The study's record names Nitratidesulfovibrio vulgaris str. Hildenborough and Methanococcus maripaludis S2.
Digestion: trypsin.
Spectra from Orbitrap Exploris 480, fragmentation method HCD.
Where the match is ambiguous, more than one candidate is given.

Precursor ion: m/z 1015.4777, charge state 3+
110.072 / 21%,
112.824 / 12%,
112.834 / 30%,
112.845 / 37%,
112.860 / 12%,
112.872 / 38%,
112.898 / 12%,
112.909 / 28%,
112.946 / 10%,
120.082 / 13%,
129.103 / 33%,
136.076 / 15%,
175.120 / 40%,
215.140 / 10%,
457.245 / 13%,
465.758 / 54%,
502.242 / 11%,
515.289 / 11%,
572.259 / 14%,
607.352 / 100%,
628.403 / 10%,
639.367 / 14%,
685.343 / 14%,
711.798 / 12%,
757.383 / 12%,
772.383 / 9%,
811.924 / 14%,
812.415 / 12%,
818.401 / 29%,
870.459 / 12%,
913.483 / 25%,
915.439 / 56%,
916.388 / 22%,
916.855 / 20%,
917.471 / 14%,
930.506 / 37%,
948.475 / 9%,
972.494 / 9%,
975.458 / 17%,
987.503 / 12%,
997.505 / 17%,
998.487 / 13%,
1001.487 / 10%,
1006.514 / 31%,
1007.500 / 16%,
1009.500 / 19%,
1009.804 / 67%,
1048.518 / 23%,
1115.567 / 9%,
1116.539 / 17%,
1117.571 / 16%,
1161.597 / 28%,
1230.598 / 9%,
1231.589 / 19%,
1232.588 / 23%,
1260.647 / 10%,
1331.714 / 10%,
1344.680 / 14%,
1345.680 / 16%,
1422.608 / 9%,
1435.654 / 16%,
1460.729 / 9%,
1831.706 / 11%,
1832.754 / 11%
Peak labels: y1+ +R 175.120, y5+ 639.367, y8+ +PGH 930.506, y8++ 465.758, y9++ +V 515.289, y11++ +IA 607.352, y14++ +MYD 811.924, y22+++ 915.439, b11+ 1422.608, b11++ 711.798, b14+ +MYD 1831.706, b24++ 1435.654, y8-NH3+ 913.483, y8-NH3++ 457.245, p-NH3+++ 1009.804, imm H 110.072, imm F 120.082, imm Y 136.076
Rank 1: NADWNEREFMEMYDIAVPGHPNPRR
Estimated probability: 90%
Other possibilities: none in contention
Molecular formula: C132H194N40O40S2; Theoretical neutral mass: 3043.3817 Da; Precursor error: +9.7 ppm; Explained intensity: 41%; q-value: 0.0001; Species: Nitratidesulfovibrio vulgaris; Observed mass: 3043.411 Da